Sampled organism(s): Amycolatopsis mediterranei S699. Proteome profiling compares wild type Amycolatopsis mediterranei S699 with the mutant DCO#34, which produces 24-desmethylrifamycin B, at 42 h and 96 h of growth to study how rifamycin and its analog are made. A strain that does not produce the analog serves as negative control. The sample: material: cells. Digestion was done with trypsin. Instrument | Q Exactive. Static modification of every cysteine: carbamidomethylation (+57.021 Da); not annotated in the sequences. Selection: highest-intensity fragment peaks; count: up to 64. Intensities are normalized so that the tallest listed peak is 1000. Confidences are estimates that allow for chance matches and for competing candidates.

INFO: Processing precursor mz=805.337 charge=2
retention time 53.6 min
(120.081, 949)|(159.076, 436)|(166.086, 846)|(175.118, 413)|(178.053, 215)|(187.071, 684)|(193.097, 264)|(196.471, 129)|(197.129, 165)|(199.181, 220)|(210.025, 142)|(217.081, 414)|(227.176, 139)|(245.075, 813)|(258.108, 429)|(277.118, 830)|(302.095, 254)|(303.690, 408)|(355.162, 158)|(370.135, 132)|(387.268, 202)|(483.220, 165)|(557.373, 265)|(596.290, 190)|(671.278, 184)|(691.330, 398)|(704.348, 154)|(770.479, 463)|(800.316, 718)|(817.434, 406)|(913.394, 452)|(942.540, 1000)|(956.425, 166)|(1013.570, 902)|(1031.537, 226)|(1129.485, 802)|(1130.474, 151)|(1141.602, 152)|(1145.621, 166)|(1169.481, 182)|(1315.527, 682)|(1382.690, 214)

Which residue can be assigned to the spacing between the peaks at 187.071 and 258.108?
A gap of 71.037 fits alanine (A), residue mass 71.037.

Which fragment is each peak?
120.08,immonium F
166.09,y1
277.12,y2-H2O
245.08,DE internal
1129.49,b10
800.32,b7
187.07,b2
1315.53,b12
913.39,b8
159.08,a2
258.11,b3
217.08,TD internal
302.10,DAD internal
671.28,b6

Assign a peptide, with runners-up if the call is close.
* ADAFEHELTDADEF, probability 0.99

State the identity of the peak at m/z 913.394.
The m/z 913.394 peak is b8, meaning the first 8 residues (ADAFEHEL), charge 1+.